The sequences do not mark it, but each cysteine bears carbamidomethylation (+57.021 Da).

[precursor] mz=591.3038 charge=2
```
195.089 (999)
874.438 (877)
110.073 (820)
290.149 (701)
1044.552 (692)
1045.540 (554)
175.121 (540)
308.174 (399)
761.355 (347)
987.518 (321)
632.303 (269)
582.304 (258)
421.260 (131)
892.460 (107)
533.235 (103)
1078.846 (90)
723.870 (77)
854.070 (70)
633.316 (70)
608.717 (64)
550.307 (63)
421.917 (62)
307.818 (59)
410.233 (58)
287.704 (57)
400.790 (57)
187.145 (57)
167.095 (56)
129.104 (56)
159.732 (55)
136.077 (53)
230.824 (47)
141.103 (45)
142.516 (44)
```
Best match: HGILQ[Deamidated]VAGDDR [0.99]
Calculated monoisotopic mass: 1180.5837 Da
Intensity explained: 81%
Organism: Homo sapiens
Stretches of unproven order: A7-D9
Matched peaks: 195.089 -> b2, 874.438 -> y8, 110.073 -> immonium H, 290.149 -> y2, 1044.552 -> y10, 175.121 -> y1, 308.174 -> b3, 761.355 -> y7, 987.518 -> y9, 632.303 -> y6, 582.304 -> p-H2O 2+, 421.260 -> b4, 892.460 -> b9, 533.235 -> y5, 550.307 -> b5, 167.095 -> a2

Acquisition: The sample is from Homo sapiens. Cleaved with trypsin. Fragmentation technique: HCD.